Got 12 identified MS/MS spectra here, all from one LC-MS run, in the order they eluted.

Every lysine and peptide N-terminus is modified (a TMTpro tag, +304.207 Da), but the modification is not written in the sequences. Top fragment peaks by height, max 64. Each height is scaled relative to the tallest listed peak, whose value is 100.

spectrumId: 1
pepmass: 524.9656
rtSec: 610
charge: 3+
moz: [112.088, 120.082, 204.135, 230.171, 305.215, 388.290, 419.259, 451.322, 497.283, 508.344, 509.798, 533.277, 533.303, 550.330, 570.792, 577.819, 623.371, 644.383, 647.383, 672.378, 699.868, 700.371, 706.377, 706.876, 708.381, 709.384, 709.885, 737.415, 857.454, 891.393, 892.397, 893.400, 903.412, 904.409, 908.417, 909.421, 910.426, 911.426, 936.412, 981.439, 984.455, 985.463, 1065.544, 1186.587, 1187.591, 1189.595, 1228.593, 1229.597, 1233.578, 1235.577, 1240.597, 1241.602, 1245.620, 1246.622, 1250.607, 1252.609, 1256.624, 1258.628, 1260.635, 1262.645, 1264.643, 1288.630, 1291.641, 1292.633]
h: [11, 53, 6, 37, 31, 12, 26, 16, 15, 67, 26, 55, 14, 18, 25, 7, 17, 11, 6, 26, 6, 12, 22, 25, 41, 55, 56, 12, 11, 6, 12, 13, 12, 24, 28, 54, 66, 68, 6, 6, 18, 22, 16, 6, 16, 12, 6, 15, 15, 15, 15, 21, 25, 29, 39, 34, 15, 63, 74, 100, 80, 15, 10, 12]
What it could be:
- NNRFNDGK (confident, 99%)
Monoisotopic mass: 1571.8665 Da
Error: +5.4 ppm
Cleavages seen: 6 of 7
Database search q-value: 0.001
Peaks accounted for:
  451.322 y1
  508.344 y2
  623.371 y3
  737.415 y4
  577.819 y7(2+)
  419.259 b1
  533.303 b2
  1065.544 b6
  533.277 b6(2+)
  672.378 b3-17
  112.088 Imm-R-17
  120.082 Imm-F
  305.215 cleaved tag

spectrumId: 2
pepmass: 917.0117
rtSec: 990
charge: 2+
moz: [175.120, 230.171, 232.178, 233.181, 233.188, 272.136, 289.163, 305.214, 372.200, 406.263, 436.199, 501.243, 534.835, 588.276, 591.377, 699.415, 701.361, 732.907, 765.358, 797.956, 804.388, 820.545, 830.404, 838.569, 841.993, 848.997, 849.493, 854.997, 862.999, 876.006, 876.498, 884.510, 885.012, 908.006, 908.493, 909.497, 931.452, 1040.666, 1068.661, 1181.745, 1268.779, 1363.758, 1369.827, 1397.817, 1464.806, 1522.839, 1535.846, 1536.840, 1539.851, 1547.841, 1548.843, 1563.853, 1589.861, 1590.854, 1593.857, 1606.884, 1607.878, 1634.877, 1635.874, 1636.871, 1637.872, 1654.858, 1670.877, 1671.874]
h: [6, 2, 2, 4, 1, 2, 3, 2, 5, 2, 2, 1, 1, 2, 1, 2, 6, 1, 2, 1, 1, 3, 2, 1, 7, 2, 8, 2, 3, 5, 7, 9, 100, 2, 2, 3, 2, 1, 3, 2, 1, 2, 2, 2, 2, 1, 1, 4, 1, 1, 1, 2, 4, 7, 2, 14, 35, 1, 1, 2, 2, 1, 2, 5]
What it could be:
- TKTEISEM[Oxidation]NR (fairly confident, 90%)
Monoisotopic mass: 1831.9959 Da
Error: +7.1 ppm
Cleavages seen: 8 of 9
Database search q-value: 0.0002
Peaks accounted for:
  175.120 y1
  289.163 y2
  436.199 y3
  765.358 y6
  406.263 b1
  838.569 b2
  1068.661 b4
  1181.745 b5
  591.377 b5(2+)
  1268.779 b6
  1397.817 b7
  699.415 b7(2+)
  272.136 y2-17
  372.200 y3-64
  501.243 y4-64
  588.276 y5-64
  701.361 y6-64
  830.404 y7-64
  931.452 y8-64
  1363.758 y9-64
  1040.666 a4
  1369.827 a7
  885.012 prec-64(2+)
  908.006 prec-18(2+)
  908.493 prec-17(2+)
  305.214 cleaved tag

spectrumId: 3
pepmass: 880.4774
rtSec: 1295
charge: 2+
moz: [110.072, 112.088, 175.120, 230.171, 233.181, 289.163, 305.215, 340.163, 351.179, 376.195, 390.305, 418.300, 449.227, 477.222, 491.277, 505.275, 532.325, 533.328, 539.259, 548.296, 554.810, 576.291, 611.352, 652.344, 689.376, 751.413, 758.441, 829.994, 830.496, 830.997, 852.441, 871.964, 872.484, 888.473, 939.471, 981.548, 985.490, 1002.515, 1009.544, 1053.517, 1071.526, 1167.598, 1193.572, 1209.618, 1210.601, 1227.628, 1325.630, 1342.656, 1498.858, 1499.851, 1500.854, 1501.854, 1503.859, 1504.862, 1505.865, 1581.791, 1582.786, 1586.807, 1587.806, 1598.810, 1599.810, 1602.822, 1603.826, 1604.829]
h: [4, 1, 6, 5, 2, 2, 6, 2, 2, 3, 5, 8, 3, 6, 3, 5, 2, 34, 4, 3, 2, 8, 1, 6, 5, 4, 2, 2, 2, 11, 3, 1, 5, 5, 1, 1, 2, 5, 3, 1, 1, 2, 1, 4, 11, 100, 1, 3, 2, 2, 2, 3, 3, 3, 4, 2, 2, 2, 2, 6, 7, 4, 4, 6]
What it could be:
- LDPQNHVLYSNR (confident, 99%)
Monoisotopic mass: 1758.9338 Da
Error: +3.7 ppm
Cleavages seen: 10 of 11
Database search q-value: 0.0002
Peaks accounted for:
  175.120 y1
  289.163 y2
  376.195 y3
  539.259 y4
  652.344 y5
  751.413 y6
  888.473 y7
  1002.515 y8
  1227.628 y10
  1342.656 y11
  418.300 b1
  533.328 b2
  758.441 b4
  872.484 b5
  1009.544 b6
  505.275 b6(2+)
  554.810 b7(2+)
  611.352 b8(2+)
  985.490 y8-17
  1209.618 y10-18
  1210.601 y10-17
  1325.630 y11-17
  390.305 a1
  981.548 a6
  871.964 prec-17(2+)
  340.163 int(PQN)
  351.179 int(NHV)
  477.222 int(PQNH)
  576.291 int(PQNHV)
  689.376 int(PQNHVL)
  110.072 Imm-H
  112.088 Imm-R-17
  305.215 cleaved tag

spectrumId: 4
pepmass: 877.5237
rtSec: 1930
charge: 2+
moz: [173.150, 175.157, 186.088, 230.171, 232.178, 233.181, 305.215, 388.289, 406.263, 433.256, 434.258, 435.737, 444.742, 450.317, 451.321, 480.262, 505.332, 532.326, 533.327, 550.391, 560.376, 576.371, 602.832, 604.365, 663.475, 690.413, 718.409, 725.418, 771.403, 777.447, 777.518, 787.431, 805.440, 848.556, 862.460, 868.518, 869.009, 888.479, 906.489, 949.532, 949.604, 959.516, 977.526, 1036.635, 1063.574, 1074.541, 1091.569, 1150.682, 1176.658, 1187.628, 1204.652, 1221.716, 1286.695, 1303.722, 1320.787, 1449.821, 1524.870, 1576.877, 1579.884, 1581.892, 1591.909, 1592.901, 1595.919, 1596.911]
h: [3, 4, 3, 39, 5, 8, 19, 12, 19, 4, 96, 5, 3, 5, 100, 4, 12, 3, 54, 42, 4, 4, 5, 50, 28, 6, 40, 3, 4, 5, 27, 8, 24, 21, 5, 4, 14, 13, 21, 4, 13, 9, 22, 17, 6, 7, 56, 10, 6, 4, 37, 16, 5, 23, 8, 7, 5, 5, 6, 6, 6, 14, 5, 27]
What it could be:
- EVANSTANLVK (confident, 99%)
Monoisotopic mass: 1753.0231 Da
Error: +5.6 ppm
Cleavages seen: 10 of 10
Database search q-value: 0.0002
Peaks accounted for:
  451.321 y1
  550.391 y2
  663.475 y3
  777.518 y4
  848.556 y5
  949.604 y6
  1036.635 y7
  1150.682 y8
  1221.716 y9
  1320.787 y10
  434.258 b1
  533.327 b2
  604.365 b3
  718.409 b4
  805.440 b5
  906.489 b6
  977.526 b7
  1091.569 b8
  1204.652 b9
  1303.722 b10
  787.431 b5-18
  888.479 b6-18
  959.516 b7-18
  1074.541 b8-17
  1187.628 b9-17
  1286.695 b10-17
  406.263 a1
  505.332 a2
  576.371 a3
  690.413 a4
  777.447 a5
  949.532 a7
  1063.574 a8
  1176.658 a9
  868.518 prec-18(2+)
  869.009 prec-17(2+)
  186.088 int(AN)
  305.215 cleaved tag

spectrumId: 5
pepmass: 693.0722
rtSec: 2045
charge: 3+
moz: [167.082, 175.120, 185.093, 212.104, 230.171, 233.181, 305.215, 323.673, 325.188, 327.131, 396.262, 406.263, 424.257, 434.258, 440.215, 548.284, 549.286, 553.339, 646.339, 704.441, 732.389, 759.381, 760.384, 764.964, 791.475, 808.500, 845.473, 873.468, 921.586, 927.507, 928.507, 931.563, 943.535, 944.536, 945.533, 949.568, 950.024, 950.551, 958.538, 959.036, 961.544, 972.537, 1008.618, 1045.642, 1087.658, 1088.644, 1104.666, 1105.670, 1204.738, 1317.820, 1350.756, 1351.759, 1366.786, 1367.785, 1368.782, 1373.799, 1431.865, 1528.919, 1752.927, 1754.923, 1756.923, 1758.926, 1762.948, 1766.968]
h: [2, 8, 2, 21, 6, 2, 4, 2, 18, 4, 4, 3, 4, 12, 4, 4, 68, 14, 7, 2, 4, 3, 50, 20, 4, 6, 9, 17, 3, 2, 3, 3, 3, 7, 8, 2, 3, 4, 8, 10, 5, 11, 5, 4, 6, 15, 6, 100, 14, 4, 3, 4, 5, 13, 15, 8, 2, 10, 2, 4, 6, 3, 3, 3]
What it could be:
- EDPNLVPSISNKR (confident, 99%)
Monoisotopic mass: 2076.1824 Da
Error: +5.9 ppm
Cleavages seen: 10 of 12
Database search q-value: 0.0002
Peaks accounted for:
  175.120 y1
  808.500 y4
  921.586 y5
  1008.618 y6
  1105.670 y7
  553.339 y7(2+)
  1204.738 y8
  1317.820 y9
  1431.865 y10
  1528.919 y11
  764.964 y11(2+)
  434.258 b1
  549.286 b2
  646.339 b3
  760.384 b4
  873.468 b5
  972.537 b6
  704.441 y3-17
  791.475 y4-17
  1087.658 y7-18
  1088.644 y7-17
  943.535 b12-17(2+)
  406.263 a1
  732.389 a4
  845.473 a5
  944.536 a6
  167.082 int(PS-18)
  185.093 int(PS)
  212.104 int(PN)
  325.188 int(PNL)
  327.131 int(DPN)
  424.257 int(PNLV)
  440.215 int(DPNL)
  931.563 int(PSISNK)
  305.215 cleaved tag
  945.533 a6 M+1

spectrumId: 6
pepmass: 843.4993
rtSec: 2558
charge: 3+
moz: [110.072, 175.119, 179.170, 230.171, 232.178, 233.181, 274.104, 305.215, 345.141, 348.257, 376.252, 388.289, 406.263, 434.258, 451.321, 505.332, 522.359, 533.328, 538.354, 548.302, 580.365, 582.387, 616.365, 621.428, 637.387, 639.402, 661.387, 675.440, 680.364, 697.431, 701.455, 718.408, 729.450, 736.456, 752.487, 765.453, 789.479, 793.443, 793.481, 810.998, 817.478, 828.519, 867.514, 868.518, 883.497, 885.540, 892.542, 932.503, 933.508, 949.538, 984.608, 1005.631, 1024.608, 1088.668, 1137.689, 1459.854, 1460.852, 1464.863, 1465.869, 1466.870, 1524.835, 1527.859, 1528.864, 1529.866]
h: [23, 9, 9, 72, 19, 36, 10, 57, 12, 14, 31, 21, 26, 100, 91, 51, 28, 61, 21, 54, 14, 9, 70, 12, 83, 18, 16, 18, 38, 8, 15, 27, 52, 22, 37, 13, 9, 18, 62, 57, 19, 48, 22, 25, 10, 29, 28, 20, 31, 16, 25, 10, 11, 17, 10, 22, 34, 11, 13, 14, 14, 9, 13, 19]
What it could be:
- EKLLATEQEDAAVAK (confident, 98%)
Monoisotopic mass: 2527.4679 Da
Error: +3.2 ppm
Cleavages seen: 7 of 14
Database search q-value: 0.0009
Peaks accounted for:
  451.321 y1
  522.359 y2
  621.428 y3
  434.258 b1
  582.387 b5(2+)
  697.431 b7(2+)
  883.497 b10(2+)
  505.332 y2-17
  675.440 y4-17
  538.354 b4-17(2+)
  817.478 b9-17(2+)
  406.263 a1
  305.215 cleaved tag
Further peaks fit a co-eluting peptide: EVM[Oxidation]IVGVGEK, 2+, precursor 843.00. Ions: b2 533.328, y2 580.365, y3 637.387, b3 680.364, y4 736.456, b4 793.443, y5 793.481, y6 892.542, b6 949.538, y7 1005.631

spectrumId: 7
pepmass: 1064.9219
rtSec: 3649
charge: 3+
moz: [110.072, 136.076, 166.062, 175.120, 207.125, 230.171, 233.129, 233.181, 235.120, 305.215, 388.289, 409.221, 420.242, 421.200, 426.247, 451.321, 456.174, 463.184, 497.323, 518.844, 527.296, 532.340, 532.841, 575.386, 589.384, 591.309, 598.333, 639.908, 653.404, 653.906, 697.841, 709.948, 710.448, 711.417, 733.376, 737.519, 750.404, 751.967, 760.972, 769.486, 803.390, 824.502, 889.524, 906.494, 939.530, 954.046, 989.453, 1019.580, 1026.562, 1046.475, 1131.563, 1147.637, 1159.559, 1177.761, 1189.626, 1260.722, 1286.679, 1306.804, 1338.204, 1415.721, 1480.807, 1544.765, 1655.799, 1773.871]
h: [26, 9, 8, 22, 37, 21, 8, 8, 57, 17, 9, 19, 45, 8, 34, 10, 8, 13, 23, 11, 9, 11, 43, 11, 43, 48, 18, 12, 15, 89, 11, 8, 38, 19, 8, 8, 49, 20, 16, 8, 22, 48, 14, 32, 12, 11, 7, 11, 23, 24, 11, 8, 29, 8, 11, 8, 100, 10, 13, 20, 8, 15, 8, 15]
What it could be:
- KQQAIELTQEEPYSDIIATPGPR (confident, 99%)
Monoisotopic mass: 3191.7323 Da
Error: +3.6 ppm
Cleavages seen: 19 of 22
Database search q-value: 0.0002
Peaks accounted for:
  175.120 y1
  426.247 y4
  527.296 y5
  598.333 y6
  711.417 y7
  824.502 y8
  939.530 y9
  1026.562 y10
  1189.626 y11
  1286.679 y12
  1415.721 y13
  1544.765 y14
  1773.871 y16
  737.519 b1
  497.323 b3(2+)
  532.841 b4(2+)
  1177.761 b5
  589.384 b5(2+)
  1306.804 b6
  653.906 b6(2+)
  710.448 b7(2+)
  760.972 b8(2+)
  889.524 b10(2+)
  954.046 b11(2+)
  409.221 y4-17
  1655.799 y15-17
  751.967 b8-18(2+)
  463.184 int(PYSD)
  136.076 Imm-Y
  305.215 cleaved tag

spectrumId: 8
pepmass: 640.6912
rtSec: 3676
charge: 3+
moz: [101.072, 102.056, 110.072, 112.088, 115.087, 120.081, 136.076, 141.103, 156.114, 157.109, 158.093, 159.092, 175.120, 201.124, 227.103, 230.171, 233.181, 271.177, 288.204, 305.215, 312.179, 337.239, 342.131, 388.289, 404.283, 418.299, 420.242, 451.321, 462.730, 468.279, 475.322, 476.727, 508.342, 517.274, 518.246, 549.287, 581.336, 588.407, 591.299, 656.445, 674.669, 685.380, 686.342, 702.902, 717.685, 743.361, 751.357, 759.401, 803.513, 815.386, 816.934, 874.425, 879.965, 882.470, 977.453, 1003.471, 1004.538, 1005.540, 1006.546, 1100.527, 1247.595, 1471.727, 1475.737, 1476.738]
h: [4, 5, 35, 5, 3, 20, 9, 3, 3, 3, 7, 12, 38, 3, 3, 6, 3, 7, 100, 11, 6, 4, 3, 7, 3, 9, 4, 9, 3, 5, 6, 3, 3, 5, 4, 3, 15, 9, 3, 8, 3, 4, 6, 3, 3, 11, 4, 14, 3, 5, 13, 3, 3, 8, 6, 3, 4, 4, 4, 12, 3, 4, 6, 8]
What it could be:
- LVRFPEDLENDIR (confident, 99%)
Monoisotopic mass: 1919.0437 Da
Error: +4.2 ppm
Cleavages seen: 9 of 12
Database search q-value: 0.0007
Peaks accounted for:
  175.120 y1
  288.204 y2
  517.274 y4
  759.401 y6
  874.425 y7
  1003.471 y8
  1100.527 y9
  1247.595 y10
  418.299 b1
  337.239 b3(2+)
  581.336 b7(2+)
  816.934 b11(2+)
  157.109 y1-18
  158.093 y1-17
  271.177 y2-17
  656.445 b3-17
  803.513 b4-17
  227.103 int(PE)
  342.131 int(PED)
  102.056 Imm-E
  112.088 Imm-R-17
  120.081 Imm-F
  305.215 cleaved tag

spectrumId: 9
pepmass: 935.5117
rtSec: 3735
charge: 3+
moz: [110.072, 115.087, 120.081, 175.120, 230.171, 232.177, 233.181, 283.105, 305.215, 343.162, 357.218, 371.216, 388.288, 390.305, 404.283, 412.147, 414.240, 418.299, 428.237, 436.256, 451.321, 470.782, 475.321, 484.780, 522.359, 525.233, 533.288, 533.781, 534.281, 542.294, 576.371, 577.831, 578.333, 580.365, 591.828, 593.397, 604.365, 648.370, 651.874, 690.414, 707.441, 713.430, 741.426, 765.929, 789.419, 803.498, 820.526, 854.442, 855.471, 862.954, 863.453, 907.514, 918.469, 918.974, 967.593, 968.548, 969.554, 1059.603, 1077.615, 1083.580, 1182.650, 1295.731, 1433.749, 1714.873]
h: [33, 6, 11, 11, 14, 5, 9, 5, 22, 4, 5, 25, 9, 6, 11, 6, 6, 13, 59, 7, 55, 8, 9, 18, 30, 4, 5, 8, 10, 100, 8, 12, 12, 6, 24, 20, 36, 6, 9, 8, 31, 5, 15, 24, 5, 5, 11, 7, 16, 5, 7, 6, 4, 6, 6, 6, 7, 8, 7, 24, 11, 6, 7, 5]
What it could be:
- LGEHNINVLEGNEQFVNAAK (fairly confident, 95%)
Monoisotopic mass: 2803.5114 Da
Error: +0.7 ppm
Cleavages seen: 10 of 19
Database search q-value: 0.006
Peaks accounted for:
  451.321 y1
  522.359 y2
  593.397 y3
  707.441 y4
  418.299 b1
  475.321 b2
  604.365 b3
  741.426 b4
  371.216 b4(2+)
  855.471 b5
  428.237 b5(2+)
  968.548 b6
  484.780 b6(2+)
  690.414 y4-17
  533.288 b7-17(2+)
  789.419 b12-17(2+)
  390.305 a1
  576.371 a3
  713.430 a4
  110.072 Imm-H
  120.081 Imm-F
  305.215 cleaved tag
  969.554 b6 M+1

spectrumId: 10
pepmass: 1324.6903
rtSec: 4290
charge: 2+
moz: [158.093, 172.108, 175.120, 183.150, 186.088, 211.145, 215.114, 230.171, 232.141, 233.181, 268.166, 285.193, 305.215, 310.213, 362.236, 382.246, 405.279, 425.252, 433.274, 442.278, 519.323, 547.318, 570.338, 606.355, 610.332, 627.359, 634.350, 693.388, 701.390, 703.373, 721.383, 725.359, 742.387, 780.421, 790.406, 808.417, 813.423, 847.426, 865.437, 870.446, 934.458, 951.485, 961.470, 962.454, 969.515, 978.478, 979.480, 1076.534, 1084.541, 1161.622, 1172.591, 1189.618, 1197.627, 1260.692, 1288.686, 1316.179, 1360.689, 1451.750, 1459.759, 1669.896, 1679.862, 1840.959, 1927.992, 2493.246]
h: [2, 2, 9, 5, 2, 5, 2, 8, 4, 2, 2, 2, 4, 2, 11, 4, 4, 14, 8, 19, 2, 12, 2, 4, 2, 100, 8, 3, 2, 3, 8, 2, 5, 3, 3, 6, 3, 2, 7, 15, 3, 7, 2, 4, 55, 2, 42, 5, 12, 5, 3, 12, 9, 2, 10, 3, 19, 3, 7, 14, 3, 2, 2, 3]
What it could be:
- GANSSSGNPLVYLDVGADGQPLGR (confident, 99%)
Monoisotopic mass: 2647.3526 Da
Error: +5.1 ppm
Cleavages seen: 22 of 23
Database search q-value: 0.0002
Peaks accounted for:
  175.120 y1
  232.141 y2
  442.278 y4
  570.338 y5
  627.359 y6
  742.387 y7
  813.423 y8
  870.446 y9
  969.515 y10
  1084.541 y11
  1197.627 y12
  1360.689 y13
  1459.759 y14
  1669.896 y16
  1840.959 y18
  1927.992 y19
  362.236 b1
  433.274 b2
  547.318 b3
  634.350 b4
  721.383 b5
  808.417 b6
  865.437 b7
  979.480 b8
  1076.534 b9
  1189.618 b10
  1288.686 b11
  1451.750 b12
  1679.862 b14
  158.093 y1-17
  215.114 y2-17
  425.252 y4-17
  610.332 y6-17
  725.359 y7-17
  703.373 b5-18
  790.406 b6-18
  847.426 b7-18
  961.470 b8-18
  962.454 b8-17
  1172.591 b10-17
  405.279 a2
  519.323 a3
  606.355 a4
  693.388 a5
  780.421 a6
  951.485 a8
  1161.622 a10
  1260.692 a11
  1316.179 prec-17(2+)
  183.150 int(PL-28)
  186.088 int(AN)
  211.145 int(PL)
  268.166 int(PLG)
  310.213 int(PLV)
  701.390 int(PLVYLD)
  305.215 cleaved tag

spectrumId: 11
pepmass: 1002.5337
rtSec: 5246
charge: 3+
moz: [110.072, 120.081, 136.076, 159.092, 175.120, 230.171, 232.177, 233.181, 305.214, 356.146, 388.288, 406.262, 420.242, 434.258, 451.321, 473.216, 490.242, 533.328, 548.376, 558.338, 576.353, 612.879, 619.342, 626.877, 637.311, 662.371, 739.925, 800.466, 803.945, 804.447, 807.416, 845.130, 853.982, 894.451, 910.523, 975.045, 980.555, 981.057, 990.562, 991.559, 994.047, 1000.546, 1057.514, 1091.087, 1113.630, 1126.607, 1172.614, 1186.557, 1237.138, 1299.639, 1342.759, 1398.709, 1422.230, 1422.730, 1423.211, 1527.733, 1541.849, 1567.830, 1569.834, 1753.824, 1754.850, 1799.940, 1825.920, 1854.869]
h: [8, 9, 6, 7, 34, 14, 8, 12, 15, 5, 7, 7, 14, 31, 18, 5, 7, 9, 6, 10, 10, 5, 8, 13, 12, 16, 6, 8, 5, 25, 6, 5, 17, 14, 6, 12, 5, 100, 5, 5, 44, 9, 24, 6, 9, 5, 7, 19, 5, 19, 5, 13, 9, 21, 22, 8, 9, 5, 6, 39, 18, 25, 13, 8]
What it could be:
- EVEGKTPEEVIEYSAVFWER (confident, 99%)
Monoisotopic mass: 3004.5679 Da
Error: +3.8 ppm
Cleavages seen: 15 of 19
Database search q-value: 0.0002
Peaks accounted for:
  175.120 y1
  490.242 y3
  637.311 y4
  807.416 y6
  894.451 y7
  1057.514 y8
  1186.557 y9
  1299.639 y10
  1398.709 y11
  1172.614 y17(2+)
  1237.138 y18(2+)
  434.258 b1
  533.328 b2
  662.371 b3
  576.353 b5(2+)
  626.877 b6(2+)
  739.925 b8(2+)
  804.447 b9(2+)
  853.982 b10(2+)
  910.523 b11(2+)
  975.045 b12(2+)
  473.216 y3-17
  1091.087 b14-18(2+)
  1126.607 b15-18(2+)
  406.262 a1
  356.146 int(PEE)
  120.081 Imm-F
  136.076 Imm-Y
  159.092 Imm-W
  305.214 cleaved tag

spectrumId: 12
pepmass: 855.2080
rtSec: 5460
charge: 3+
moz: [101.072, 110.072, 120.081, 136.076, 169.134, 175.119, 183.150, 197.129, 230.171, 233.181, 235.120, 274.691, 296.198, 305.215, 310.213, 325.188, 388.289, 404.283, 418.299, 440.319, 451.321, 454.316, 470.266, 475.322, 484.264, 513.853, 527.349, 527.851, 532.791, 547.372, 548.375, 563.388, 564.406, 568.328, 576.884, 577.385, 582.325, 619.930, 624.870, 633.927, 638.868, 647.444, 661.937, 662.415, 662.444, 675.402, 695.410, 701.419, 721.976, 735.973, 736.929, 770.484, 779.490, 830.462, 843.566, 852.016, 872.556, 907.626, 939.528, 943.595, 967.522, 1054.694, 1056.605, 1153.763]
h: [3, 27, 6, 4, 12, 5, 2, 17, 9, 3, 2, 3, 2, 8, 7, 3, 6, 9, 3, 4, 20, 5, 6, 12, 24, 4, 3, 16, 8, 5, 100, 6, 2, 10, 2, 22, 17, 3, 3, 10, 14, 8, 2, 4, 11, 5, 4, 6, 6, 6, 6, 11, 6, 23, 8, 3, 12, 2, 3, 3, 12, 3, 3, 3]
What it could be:
- KGIFVIGFSYPVVPK (confident, 99%)
Monoisotopic mass: 2562.5759 Da
Error: +10.2 ppm
Cleavages seen: 11 of 14
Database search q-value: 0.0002
Peaks accounted for:
  451.321 y1
  548.375 y2
  274.691 y2(2+)
  647.444 y3
  843.566 y5
  907.626 b3
  454.316 b3(2+)
  1054.694 b4
  527.851 b4(2+)
  1153.763 b5
  577.385 b5(2+)
  633.927 b6(2+)
  662.444 b7(2+)
  735.973 b8(2+)
  779.490 b9(2+)
  770.484 b9-18(2+)
  852.016 b10-18(2+)
  169.134 int(PV-28)
  197.129 int(PV)
  296.198 int(PVV)
  120.081 Imm-F
  136.076 Imm-Y
  305.215 cleaved tag

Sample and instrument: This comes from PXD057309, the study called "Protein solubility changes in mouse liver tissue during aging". The biological material was derived from Mus musculus. The study examines how protein solubility changes in mouse liver with age, profiling soluble and insoluble (insolubilome) protein fractions. Liver tissue fractions from mice of different ages were TMT 18-plex labelled, pooled and fractionated, so each run holds all conditions. Liver fractions run on short gels, in-gel trypsin digestion, TMT 18-plex labelling, pooled, basic pH reverse-phase offline fractionation, nano C18 acidic LC-MS/MS (90 min) in data-dependent HCD mode. Conditions of this sample: run type: fraction series; material: liver; fraction: 40. The digestion used trypsin. The instrument was Orbitrap Exploris 480, and the fragmentation method was HCD.